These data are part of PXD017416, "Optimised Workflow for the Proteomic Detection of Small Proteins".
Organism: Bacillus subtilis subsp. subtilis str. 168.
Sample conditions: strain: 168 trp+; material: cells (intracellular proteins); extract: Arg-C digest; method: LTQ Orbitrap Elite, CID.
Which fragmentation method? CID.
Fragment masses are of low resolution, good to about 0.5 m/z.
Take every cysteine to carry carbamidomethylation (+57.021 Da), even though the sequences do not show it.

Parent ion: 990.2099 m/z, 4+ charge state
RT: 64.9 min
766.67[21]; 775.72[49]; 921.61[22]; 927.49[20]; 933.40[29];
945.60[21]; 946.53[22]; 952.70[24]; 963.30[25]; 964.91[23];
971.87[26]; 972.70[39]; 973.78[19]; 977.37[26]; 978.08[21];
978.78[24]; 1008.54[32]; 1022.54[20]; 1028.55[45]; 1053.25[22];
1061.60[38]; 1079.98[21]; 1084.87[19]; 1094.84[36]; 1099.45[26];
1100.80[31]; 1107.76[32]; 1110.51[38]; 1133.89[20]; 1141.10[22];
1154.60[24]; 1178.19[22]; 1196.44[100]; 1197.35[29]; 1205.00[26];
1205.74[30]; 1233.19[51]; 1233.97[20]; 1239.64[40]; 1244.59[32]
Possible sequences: {"ENGDDVFVHFSAIQSDGFKSLDEGQKVSFDVEQGAR": 0.90}
Mods: none; Calculated mass: 3956.8453 Da; Precursor mass error: -8.8 ppm; Cleavages seen: 8 of 35; Protein: Cold shock protein CspC (cspC, P39158); Observed mass: 3956.810 Da
Explained peaks: y8+ = 921.61; y9+ = 1008.54; y10+ = 1107.76; y20++ = 1099.45; y28+++ = 1028.55; y30+++ = 1110.51; b22++ = 1205.00; b30+++ = 1100.80